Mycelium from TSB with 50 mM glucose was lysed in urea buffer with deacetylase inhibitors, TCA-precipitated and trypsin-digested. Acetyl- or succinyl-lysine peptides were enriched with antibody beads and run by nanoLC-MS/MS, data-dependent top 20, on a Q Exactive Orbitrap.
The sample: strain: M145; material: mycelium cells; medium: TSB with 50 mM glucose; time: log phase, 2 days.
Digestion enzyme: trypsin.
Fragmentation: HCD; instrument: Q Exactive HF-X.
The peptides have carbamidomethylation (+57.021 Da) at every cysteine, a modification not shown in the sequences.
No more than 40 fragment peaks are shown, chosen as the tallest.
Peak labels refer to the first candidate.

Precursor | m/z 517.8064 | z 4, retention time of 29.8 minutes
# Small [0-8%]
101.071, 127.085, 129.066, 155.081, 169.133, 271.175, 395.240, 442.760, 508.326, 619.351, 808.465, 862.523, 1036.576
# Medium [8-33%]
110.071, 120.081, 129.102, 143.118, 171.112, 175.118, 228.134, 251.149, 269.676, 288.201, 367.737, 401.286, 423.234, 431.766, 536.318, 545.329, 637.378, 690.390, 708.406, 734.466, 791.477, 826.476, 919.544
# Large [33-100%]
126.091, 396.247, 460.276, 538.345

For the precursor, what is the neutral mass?
Taking the proton mass 1.00728 off the m/z and then multiplying by 4 gives 2067.196 Da.

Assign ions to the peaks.
175.118 (y1+), 288.201 (y2+), 401.286 (y3+), 538.345 (y4+), 269.676 (y4++), 734.466 (y6+), 367.737 (y6++), 396.247 (y7++), 862.523 (y8+), 431.766 (y8++), 919.544 (y9+), 460.276 (y9++), 545.329 (y11++), 423.234 (b4+), 536.318 (b5+), 708.406 (b7+), 1036.576 (b10+), 271.175 (y2-NH3+), 155.081 (b2-H2O+), 619.351 (b6-H2O+), 690.390 (b7-H2O+), 395.240 (a4+), 508.326 (a5+), 101.071 (int GA-CO), 129.066 (int GA), 171.112 (int GL), 228.134 (int K[Acetyl]G), 251.149 (int LH), 110.071 (imm. H), 126.091 (imm. K(ac)-NH3), 143.118 (imm. K(ac))

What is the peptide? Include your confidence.
ATLHITATK[Acetyl]GLGAGPVHLLR (confidence 99%)

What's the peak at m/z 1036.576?
m/z 1036.576 corresponds to b10+, i.e. the first 10 residues (ATLHITATKG), charge 1+.

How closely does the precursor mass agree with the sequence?
That is an error of +0.6 ppm, since the calculated m/z is 517.8061.

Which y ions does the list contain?
y1, y2, y3, y4, y6, y7, y8, y9 and y11.